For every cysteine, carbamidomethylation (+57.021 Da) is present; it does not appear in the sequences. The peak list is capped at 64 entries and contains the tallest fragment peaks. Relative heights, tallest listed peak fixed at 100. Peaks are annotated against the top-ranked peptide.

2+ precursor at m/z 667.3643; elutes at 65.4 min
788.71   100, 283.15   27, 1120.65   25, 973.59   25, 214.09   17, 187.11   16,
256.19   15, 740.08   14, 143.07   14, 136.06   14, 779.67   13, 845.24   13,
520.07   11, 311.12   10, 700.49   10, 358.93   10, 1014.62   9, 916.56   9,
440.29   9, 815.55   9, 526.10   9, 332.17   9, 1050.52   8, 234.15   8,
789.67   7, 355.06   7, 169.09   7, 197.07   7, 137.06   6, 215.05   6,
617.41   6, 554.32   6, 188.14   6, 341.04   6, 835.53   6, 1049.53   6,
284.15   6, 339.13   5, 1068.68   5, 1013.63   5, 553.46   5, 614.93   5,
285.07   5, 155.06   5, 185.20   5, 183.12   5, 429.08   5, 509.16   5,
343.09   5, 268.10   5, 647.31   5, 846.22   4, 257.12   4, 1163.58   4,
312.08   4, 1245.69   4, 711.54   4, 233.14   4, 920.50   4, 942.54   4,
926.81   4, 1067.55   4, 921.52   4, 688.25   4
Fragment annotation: y10 (1120.65) | y9 (973.59) | b2 (214.09) | y6 (700.49) | y8 (916.56) | y4 (440.29) | y7 (815.55) | b2-NH3 (197.07) | b10-NH3 (1049.53) | y3 (339.13) | y5 (553.46) | y1 (155.06) | y2 (268.10)
Candidates:
  VNFGTDFLTAIK(+8) (secure, 99%)
Chemical formula: C56[13C]6H96N12[15N]2O18; Theoretical neutral mass: 1332.7169 Da; Matched intensity: 22%; Bond coverage: 10 of 11; Species: Homo sapiens; Stretches of unproven order: V1-N2

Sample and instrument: Material from Homo sapiens was analysed. The proteins were cleaved with trypsin. Spectra from Orbitrap Ascend, fragmentation method HCD. Fragment masses are of low resolution, good to about 0.5 m/z.